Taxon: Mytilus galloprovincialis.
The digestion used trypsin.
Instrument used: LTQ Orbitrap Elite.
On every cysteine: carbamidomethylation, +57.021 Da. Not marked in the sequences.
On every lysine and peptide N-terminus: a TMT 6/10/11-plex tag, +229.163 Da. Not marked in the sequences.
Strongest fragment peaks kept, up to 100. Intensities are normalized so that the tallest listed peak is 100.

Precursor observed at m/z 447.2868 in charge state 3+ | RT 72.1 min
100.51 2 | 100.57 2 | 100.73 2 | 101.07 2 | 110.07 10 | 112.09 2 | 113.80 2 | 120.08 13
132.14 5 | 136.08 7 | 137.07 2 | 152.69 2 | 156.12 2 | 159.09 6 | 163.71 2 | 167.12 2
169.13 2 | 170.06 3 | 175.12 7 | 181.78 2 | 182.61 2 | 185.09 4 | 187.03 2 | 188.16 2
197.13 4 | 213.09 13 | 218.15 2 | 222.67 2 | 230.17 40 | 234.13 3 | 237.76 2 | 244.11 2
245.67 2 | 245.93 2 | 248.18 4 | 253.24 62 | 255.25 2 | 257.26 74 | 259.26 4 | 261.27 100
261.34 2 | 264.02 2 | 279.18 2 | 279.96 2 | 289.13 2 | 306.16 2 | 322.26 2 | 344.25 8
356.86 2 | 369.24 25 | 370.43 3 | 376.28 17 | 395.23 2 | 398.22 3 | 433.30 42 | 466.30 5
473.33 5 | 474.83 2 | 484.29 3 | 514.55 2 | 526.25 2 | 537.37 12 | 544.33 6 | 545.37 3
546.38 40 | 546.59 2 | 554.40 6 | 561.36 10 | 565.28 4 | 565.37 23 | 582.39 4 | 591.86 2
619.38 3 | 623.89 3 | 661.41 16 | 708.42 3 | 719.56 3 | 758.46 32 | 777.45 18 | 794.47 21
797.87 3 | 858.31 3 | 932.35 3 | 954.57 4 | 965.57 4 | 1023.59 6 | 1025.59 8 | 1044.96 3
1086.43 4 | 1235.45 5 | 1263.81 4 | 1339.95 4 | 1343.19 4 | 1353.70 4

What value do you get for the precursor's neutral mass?
Result 1338.839 Da; calc: (m/z − 1.00728) × 3.

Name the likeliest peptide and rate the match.
RPVPDLGK
Certainty: firm
Lower-ranked matches: none found

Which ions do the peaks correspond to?
imm R-NH3 112.09
intact tag 230.17
y1 376.28
y2 433.30
b2-NH3 466.30
y3 546.38
a3 554.40
b3-NH3 565.37
b3 582.39
y4 661.41
y5 758.46
b5-NH3 777.45
b5 794.47
y7 954.57

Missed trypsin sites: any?
The peptide contains none.

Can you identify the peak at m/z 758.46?
It is y5 at m/z 758.46: the last 5 residues (PDLGK), charge 1+.

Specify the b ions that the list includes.
b3 and b5.

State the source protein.
Ubiquitin carboxyl-terminal hydrolase 9/24 (MGAL_10B070485, A0A8B6GIG5), residues 748 to 755.